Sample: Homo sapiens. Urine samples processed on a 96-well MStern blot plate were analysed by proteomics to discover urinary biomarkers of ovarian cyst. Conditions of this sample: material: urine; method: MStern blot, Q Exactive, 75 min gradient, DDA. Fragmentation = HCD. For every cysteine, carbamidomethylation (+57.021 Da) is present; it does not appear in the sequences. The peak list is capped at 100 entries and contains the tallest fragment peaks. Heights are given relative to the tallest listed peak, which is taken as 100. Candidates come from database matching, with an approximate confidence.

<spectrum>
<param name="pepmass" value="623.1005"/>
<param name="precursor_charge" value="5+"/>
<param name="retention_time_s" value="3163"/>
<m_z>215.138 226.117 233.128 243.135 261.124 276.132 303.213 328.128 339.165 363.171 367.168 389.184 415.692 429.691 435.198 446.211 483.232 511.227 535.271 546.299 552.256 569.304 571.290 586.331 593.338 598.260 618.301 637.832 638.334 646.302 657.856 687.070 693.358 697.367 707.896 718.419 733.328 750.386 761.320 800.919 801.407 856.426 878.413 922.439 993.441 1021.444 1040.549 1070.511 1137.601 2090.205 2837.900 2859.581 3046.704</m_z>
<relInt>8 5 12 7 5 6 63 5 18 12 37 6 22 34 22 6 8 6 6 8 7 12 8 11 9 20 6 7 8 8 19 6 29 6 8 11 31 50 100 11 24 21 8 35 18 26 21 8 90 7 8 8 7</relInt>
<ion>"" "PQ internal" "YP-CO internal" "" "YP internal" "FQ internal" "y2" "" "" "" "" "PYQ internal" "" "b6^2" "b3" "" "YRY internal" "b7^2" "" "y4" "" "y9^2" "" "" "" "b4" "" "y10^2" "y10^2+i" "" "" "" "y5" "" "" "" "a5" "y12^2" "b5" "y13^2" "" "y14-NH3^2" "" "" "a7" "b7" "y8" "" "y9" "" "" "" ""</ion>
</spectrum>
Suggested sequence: DYRYYPYQSFQTPQHPSFLFQDKR
Confidence: 0.99
Mods: none | Monoisotopic mass: 3110.4675 Da | Explained intensity: 65% | Source protein: Galectin-3-binding protein (LGALS3BP, Q08380) | Location: 452-475 | Stretches of unproven order: D1-R3, Q8-Q11, P13-Q14, S17-L19, Q21-D22, K23-R24